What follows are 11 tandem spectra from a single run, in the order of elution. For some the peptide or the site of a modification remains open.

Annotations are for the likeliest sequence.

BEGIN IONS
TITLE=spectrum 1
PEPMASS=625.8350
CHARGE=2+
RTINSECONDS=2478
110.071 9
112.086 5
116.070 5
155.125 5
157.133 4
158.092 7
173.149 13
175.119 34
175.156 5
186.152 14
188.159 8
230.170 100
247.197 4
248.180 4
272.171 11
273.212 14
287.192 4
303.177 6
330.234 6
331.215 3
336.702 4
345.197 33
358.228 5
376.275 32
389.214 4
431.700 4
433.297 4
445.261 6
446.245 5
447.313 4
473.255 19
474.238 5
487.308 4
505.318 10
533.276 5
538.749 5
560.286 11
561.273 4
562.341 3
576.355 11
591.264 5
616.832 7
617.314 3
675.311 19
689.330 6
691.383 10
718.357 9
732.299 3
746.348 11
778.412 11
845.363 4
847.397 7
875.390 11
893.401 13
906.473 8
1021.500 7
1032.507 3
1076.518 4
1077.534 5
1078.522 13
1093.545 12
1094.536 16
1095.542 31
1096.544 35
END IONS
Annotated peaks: 376.275 -> y1 +K(tmt) | 505.318 -> y2 +E | 691.383 -> y4 +GE | 778.412 -> y5 +S | 287.192 -> b1 +(tmt)-G | 358.228 -> b2 +A | 473.255 -> b3 +D | 560.286 -> b4 +S | 617.314 -> b5 +G | 746.348 -> b6 +E | 875.390 -> b7 +E | 487.308 -> y2-H2O | 330.234 -> a2 | 445.261 -> a3 | 718.357 -> a6 | 847.397 -> a7 | 616.832 -> prec-H2O(2+) | 230.170 -> whole tag
Candidate peptides:
1. (tmt)-GADSGEEK(tmt), probability 70%
2. (tmt)-DQSN(deam)AEK(tmt), probability 10%
3. (tmt)-QDSDAEK(tmt), probability 5%
More than one peptide fits the precursor and some of the fragments.

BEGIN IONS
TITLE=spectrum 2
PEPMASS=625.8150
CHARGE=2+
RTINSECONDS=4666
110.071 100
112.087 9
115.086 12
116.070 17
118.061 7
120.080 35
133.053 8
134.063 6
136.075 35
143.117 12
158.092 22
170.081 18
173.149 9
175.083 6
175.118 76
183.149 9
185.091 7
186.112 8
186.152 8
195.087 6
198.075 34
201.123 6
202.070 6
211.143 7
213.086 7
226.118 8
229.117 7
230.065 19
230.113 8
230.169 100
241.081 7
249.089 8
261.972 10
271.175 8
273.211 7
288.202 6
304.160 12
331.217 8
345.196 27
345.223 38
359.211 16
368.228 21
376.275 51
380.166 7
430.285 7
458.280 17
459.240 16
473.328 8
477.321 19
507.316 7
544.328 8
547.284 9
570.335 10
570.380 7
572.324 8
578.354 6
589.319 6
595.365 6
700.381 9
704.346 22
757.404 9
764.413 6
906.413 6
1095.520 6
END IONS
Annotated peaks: 175.118 -> y1 +R | 288.202 -> y2 +I | 345.223 -> y3 +G | 547.284 -> y5 +SN(deam) | 345.196 -> b1 +(tmt)-D | 458.280 -> b2 +L | 589.319 -> b3 +M | 704.346 -> b4 +D | 906.413 -> b6 +SN(deam) | 158.092 -> y1-NH3 | 271.175 -> y2-NH3 | 430.285 -> a2 | 112.087 -> immonium R-NH3 | 230.169 -> whole tag
Candidate peptides:
1. (tmt)-DLMDSN(deam)GIR, probability 99%
Chemical formula: C48[13C]4H88N13[15N]O19S; Calculated mass: 1249.6175 Da; Bonds covered: 7 of 8

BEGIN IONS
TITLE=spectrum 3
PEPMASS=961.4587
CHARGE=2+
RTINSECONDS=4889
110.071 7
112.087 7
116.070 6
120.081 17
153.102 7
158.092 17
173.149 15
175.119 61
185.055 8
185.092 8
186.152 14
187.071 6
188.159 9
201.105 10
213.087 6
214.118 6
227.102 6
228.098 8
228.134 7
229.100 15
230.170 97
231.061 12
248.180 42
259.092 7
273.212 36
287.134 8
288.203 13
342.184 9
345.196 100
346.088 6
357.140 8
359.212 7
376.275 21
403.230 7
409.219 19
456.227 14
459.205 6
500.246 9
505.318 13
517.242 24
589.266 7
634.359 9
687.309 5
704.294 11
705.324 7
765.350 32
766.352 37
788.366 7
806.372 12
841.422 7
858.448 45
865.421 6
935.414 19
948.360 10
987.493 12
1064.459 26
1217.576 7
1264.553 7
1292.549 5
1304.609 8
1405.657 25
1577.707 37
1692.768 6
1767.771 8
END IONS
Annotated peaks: 175.119 -> y1 +R | 403.230 -> y3 +VQ(deam) | 858.448 -> y7 | 987.493 -> y8 +E | 1217.576 -> y10 +TE | 1304.609 -> y11 +S | 1577.707 -> y14 +GDT | 345.196 -> b1 +(tmt)-N(deam) | 517.242 -> b3 +GD | 705.324 -> b5 +TS | 806.372 -> b6 +T | 935.414 -> b7 +E | 1064.459 -> b8 +E | 1292.549 -> b10 +PM | 158.092 -> y1-NH3 | 287.134 -> y2-NH3 | 500.246 -> y4-NH3 | 841.422 -> y7-NH3 | 687.309 -> b5-H2O | 788.366 -> b6-H2O | 1264.553 -> a10 | 201.105 -> internal PM-CO | 214.118 -> internal NV | 227.102 -> internal EP | 228.134 -> internal LN | 229.100 -> internal PM | 259.092 -> internal EE | 342.184 -> internal PML | 456.227 -> internal PMLN | 112.087 -> immonium R-NH3 | 230.170 -> whole tag
Candidate peptides:
1. (tmt)-N(deam)GDTSTEEPMLNVQ(deam)R, probability 99%
Chemical formula: C75[13C]4H129N20[15N]O32S; Calculated mass: 1920.8938 Da; Bonds covered: 10 of 14

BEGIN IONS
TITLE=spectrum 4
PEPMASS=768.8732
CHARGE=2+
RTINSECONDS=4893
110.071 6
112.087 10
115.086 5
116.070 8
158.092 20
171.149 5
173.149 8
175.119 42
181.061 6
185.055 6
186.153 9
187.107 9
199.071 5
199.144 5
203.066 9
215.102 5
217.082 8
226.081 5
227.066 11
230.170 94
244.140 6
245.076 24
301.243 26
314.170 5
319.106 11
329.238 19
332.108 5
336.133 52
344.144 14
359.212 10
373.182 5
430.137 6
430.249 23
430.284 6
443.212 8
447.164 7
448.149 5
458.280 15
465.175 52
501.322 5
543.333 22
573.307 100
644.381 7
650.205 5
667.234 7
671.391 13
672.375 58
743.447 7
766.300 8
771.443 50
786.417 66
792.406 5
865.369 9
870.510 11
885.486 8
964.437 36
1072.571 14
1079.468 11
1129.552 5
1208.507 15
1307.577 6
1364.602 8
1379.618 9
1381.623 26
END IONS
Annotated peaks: nothing assigned
Candidate peptides: none found

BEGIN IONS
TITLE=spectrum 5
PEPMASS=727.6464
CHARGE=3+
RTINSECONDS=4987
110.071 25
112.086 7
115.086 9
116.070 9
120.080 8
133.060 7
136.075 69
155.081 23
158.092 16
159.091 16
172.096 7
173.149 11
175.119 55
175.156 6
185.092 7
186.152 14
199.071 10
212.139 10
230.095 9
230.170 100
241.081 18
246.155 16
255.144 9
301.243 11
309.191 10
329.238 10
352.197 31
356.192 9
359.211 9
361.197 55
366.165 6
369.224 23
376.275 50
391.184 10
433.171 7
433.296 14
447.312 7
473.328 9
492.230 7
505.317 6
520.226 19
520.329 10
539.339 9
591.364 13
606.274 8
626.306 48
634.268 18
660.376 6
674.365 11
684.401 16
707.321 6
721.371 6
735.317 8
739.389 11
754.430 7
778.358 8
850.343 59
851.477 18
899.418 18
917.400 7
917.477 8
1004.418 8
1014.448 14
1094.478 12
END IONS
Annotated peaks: 175.119 -> y1 +R | 369.224 -> y3 +PP | 626.306 -> y5 +PC(cam) | 739.389 -> y6 +L | 899.418 -> y7 +C(cam) | 1014.448 -> y8 +N(deam) | 634.268 -> b3 +(tmt)-C(cam)EN(deam) | 735.317 -> b4 +T | 850.343 -> b5 +D | 1004.418 -> b7 +PG | 158.092 -> y1-NH3 | 255.144 -> y2-NH3 | 352.197 -> y3-NH3 | 606.274 -> a3 | 707.321 -> a4 | 433.171 -> internal DPGY | 112.086 -> immonium R-NH3 | 136.075 -> immonium Y | 230.170 -> whole tag
Candidate peptides:
1. (tmt)-C(cam)EN(deam)TDPGYN(deam)C(cam)LPC(cam)PPR, probability 50%

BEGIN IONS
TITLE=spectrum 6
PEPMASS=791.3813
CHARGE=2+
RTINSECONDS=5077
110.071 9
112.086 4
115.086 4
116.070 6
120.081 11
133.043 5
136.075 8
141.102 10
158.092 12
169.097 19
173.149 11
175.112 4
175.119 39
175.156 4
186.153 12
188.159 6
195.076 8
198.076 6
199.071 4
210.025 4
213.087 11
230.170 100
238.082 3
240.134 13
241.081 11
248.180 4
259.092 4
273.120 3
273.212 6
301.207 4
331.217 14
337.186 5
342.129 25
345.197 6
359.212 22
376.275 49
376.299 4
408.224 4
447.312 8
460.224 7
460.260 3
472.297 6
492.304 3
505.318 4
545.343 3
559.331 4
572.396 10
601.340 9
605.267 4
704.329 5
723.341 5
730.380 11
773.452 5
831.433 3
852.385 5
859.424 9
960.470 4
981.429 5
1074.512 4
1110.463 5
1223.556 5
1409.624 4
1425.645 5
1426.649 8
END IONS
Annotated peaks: 175.119 -> y1 +R | 723.341 -> y6 | 852.385 -> y7 +E | 981.429 -> y8 +E | 1110.463 -> y9 +E | 1223.556 -> y10 +L | 359.212 -> b1 +(tmt)-E | 472.297 -> b2 +L | 601.340 -> b3 +E | 730.380 -> b4 +E | 859.424 -> b5 +E | 960.470 -> b6 +T | 1074.512 -> b7 +N | 158.092 -> y1-NH3 | 273.120 -> y2-NH3 | 605.267 -> y5-NH3 | 331.217 -> a1 | 831.433 -> a5 | 112.086 -> immonium R-NH3 | 120.081 -> immonium F | 230.170 -> whole tag
Candidate peptides:
1. (tmt)-ELEEETNAFN(deam)R, probability 99%
Chemical formula: C64[13C]4H105N16[15N]O26; Calculated mass: 1580.7521 Da; Bonds covered: 8 of 10

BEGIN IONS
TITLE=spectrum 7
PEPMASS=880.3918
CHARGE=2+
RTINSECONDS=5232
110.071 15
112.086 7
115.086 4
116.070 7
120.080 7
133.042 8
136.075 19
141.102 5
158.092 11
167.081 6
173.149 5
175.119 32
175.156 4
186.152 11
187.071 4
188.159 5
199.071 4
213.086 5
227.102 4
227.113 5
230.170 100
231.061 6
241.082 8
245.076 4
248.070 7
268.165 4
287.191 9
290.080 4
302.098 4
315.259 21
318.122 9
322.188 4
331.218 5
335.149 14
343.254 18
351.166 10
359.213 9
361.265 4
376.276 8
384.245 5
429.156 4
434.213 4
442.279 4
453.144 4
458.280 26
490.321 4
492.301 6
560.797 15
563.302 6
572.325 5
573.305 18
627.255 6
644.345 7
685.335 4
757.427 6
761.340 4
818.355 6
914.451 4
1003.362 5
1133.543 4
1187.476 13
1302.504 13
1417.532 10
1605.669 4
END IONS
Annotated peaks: 175.119 -> y1 +R | 335.149 -> y2 +C(cam) | 627.255 -> y4 +YE | 1003.362 -> y7 +SC(cam)E | 1187.476 -> y9 +AL | 1302.504 -> y10 +D | 1417.532 -> y11 +N(deam) | 343.254 -> b1 +(tmt)-I | 458.280 -> b2 +N(deam) | 573.305 -> b3 +D | 644.345 -> b4 +A | 757.427 -> b5 +L | 158.092 -> y1-NH3 | 318.122 -> y2-NH3 | 315.259 -> a1 | 302.098 -> internal N(deam)DA | 453.144 -> internal C(cam)EY | 112.086 -> immonium R-NH3 | 133.042 -> immonium C(cam) | 136.075 -> immonium Y | 230.170 -> whole tag
Candidate peptides:
1. (tmt)-IN(deam)DALSC(cam)EYEC(cam)R, probability 99%
Chemical formula: C69[13C]4H115N18[15N]O27S2; Calculated mass: 1758.7756 Da; Bonds covered: 8 of 11

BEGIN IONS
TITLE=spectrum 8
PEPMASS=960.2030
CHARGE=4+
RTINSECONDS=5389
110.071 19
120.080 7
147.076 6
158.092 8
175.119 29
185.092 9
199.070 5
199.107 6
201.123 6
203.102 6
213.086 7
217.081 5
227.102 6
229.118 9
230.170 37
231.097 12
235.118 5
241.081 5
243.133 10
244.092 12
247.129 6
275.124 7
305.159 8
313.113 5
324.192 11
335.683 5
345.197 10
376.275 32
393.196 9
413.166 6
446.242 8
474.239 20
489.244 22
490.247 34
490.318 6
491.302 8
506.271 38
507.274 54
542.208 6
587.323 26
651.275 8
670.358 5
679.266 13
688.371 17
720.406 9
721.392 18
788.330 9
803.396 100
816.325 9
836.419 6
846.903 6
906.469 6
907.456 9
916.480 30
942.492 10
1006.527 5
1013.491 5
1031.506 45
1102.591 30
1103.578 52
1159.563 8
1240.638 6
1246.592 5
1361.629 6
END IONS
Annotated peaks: 376.275 -> y1 +K(tmt) | 491.302 -> y2 +N(deam) | 721.392 -> y4 +TE | 836.419 -> y5 +D | 907.456 -> y6 +A | 1006.527 -> y7 +V | 1103.578 -> y8 +P | 1240.638 -> y9 +H | 846.903 -> y13(2+) | 345.197 -> b1 +(tmt)-D | 474.239 -> b2 +E | 587.323 -> b3 +L | 688.371 -> b4 +T | 803.396 -> b5 +D | 916.480 -> b6 +L | 1031.506 -> b7 +D | 1159.563 -> b8 +Q | 1246.592 -> b9 +S | 670.358 -> b4-H2O | 1013.491 -> b7-H2O | 446.242 -> a2 | 199.070 -> internal TD-H2O | 199.107 -> internal TP | 201.123 -> internal VT | 203.102 -> internal TE-CO | 213.086 -> internal TE-H2O | 217.081 -> internal TD | 227.102 -> internal PE | 229.118 -> internal DL | 231.097 -> internal TE | 235.118 -> internal HP | 243.133 -> internal EL | 244.092 -> internal DQ | 247.129 -> internal HH-CO | 275.124 -> internal HH | 413.166 -> internal PEGE | 542.208 -> internal PEGEE | 679.266 -> internal PEGEEH | 110.071 -> immonium H | 230.170 -> whole tag
Candidate peptides:
1. (tmt)-DELTDLDQSNVTEETPEGEEHHPVADTEN(deam)K(tmt), probability 90%
Chemical formula: C154[13C]8H251N39[15N]2O66; Calculated mass: 3836.7754 Da; Bonds covered: 18 of 29

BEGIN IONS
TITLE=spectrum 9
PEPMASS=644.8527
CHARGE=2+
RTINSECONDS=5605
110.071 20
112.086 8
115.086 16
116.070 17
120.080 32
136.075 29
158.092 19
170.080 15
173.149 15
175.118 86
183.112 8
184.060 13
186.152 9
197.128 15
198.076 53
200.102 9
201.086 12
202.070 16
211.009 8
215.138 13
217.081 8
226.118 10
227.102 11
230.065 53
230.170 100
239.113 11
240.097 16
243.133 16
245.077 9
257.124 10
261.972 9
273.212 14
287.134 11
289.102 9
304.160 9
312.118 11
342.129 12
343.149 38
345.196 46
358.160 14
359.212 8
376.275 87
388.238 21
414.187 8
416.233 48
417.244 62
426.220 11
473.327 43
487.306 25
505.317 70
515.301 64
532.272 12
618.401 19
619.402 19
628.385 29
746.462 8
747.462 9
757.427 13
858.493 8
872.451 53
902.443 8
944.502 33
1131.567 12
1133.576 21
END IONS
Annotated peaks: 175.118 -> y1 +R | 304.160 -> y2 +E | 417.244 -> y3 +L | 532.272 -> y4 +D | 944.502 -> y8 | 345.196 -> b1 +(tmt)-D | 416.233 -> b2 +A | 515.301 -> b3 +V | 628.385 -> b4 +I | 757.427 -> b5 +Q(deam) | 872.451 -> b6 +D | 158.092 -> y1-NH3 | 287.134 -> y2-NH3 | 388.238 -> a2 | 487.306 -> a3 | 358.160 -> internal IQ(deam)D | 112.086 -> immonium R-NH3 | 230.170 -> whole tag
Candidate peptides:
1. (tmt)-DAVIQ(deam)DLER, probability 99%
Chemical formula: C52[13C]4H94N13[15N]O20; Calculated mass: 1287.6873 Da; Bonds covered: 8 of 8

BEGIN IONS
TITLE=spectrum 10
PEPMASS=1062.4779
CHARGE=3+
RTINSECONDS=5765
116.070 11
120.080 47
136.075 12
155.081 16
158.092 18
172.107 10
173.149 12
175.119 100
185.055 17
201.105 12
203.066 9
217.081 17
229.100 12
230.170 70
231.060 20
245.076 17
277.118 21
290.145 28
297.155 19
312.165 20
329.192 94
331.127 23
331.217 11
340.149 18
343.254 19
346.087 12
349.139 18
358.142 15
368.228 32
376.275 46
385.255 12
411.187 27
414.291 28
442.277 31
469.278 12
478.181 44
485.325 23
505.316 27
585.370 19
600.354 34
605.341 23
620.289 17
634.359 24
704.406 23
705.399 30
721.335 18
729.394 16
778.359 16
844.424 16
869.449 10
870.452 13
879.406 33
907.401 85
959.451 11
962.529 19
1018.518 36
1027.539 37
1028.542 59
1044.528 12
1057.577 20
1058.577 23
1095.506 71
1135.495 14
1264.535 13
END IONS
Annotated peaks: 175.119 -> y1 +R | 329.192 -> y3 +PG | 442.277 -> y4 +L | 605.341 -> y5 +Y | 704.406 -> y6 +V | 1057.577 -> y10 | 331.217 -> b1 +(tmt)-T | 620.289 -> b3 +C(cam)E | 721.335 -> b4 +T | 778.359 -> b5 +G | 907.401 -> b6 +E | 1135.495 -> b8 +PM | 1264.535 -> b9 +E | 158.092 -> y1-NH3 | 312.165 -> y3-NH3 | 879.406 -> a6 | 297.155 -> internal PAQ | 358.142 -> internal EPM | 136.075 -> immonium Y | 230.170 -> whole tag | 1058.577 -> y10 13C
Candidate peptides:
1. (tmt)-TC(cam)ETGEPMEAESGDTSSEGPAQVYLPGR via the M+1 peak, probability 85%
Chemical formula: C128[13C]4H207N34[15N]O52S2; Calculated mass: 3183.4175 Da; Bonds covered: 13 of 27

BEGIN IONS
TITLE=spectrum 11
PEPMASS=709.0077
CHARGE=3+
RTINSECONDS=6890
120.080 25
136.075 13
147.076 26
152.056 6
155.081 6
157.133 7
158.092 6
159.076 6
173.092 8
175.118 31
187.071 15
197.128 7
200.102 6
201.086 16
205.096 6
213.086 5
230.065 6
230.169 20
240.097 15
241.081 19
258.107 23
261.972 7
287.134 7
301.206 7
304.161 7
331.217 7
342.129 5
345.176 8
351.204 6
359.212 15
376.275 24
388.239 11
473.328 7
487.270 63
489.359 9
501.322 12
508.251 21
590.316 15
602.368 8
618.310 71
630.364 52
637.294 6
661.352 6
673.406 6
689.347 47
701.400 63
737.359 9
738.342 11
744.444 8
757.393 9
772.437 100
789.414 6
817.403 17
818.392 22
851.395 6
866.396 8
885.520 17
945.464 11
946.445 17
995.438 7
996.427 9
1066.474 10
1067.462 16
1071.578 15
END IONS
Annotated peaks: 175.118 -> y1 +R | 304.161 -> y2 +Q(deam) | 508.251 -> y4 +GF | 637.294 -> y5 +Q(deam) | 738.342 -> y6 +T | 996.427 -> y8 +EE | 1067.462 -> y9 +A | 359.212 -> b1 +(tmt)-E | 487.270 -> b2 +Q | 618.310 -> b3 +M | 689.347 -> b4 +A | 817.403 -> b5 +Q | 945.464 -> b6 +Q | 158.092 -> y1-NH3 | 287.134 -> y2-NH3 | 331.217 -> a1 | 590.316 -> a3 | 661.352 -> a4 | 789.414 -> a5 | 120.080 -> immonium F | 230.169 -> whole tag
Candidate peptides:
1. (tmt)-EQMAQQLAEETQ(deam)GFQ(deam)R, probability 50%
2. (tmt)-EQMAQQ(deam)LAEETQGFQ(deam)R, probability 25%
3. (tmt)-EQMAQ(deam)QLAEETQGFQ(deam)R, probability 20%
The peaks do not settle the modification site.

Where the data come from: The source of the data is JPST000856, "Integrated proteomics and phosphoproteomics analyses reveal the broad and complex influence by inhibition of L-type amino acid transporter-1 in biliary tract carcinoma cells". Taxon: Homo sapiens. Recorded for this sample: strain: HuCCT1; material: biliary tract cancer cells; extract: whole proteome. The protein sample was treated with trypsin for digestion. The instrument was Q Exactive.